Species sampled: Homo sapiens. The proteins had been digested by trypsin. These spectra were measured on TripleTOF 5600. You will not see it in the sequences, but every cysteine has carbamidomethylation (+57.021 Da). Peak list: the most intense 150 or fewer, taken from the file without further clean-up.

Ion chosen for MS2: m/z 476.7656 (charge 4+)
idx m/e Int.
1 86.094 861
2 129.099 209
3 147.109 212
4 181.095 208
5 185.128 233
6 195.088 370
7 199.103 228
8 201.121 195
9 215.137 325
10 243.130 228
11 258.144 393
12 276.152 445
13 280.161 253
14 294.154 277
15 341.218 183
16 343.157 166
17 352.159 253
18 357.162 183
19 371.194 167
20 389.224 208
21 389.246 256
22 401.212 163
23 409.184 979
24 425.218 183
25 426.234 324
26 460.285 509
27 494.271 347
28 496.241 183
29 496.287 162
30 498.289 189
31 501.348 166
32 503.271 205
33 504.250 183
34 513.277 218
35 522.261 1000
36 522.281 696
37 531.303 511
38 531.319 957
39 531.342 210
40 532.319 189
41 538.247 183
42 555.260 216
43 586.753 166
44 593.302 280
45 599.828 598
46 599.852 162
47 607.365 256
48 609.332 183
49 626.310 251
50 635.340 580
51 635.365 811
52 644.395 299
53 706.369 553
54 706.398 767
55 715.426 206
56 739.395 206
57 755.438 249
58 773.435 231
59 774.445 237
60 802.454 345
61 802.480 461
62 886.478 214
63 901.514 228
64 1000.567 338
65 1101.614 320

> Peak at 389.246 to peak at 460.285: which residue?
The step is 71.039; alanine (A) has residue mass 71.037 and matches it.

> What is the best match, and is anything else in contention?
GHVDILAPTVQELAALEK (99%)

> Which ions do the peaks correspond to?
276.152: y2; 389.246: y3; 460.285: y4; 531.319: y5; 644.395: y6; 773.435: y7; 901.514: y8; 1000.567: y9; 1101.614: y10; 599.828: y11++; 635.365: y12++; 195.088: b2; 294.154: b3; 409.184: b4; 522.261: b5; 635.340: b6; 706.398: b7; 258.144: y2-H2O; 755.438: y7-H2O; 504.250: b5-H2O; 886.478: b9-H2O; 494.271: a5; 185.128: internal LA; 352.159: internal HVD; 371.194: internal QEL; 426.234: internal PTVQ; 86.094: imm. L/I; 532.319: y5 isotope

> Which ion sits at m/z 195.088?
Identity of m/z 195.088: b2 - the first 2 residues (GH), charge 1+.

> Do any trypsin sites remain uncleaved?
Missed sites: 0.

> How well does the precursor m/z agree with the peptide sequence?
The error is -4.3 ppm, given a calculated m/z of 476.7676.

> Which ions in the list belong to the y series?
y2, y3, y4, y5, y6, y7, y8, y9, y10, y11 and y12.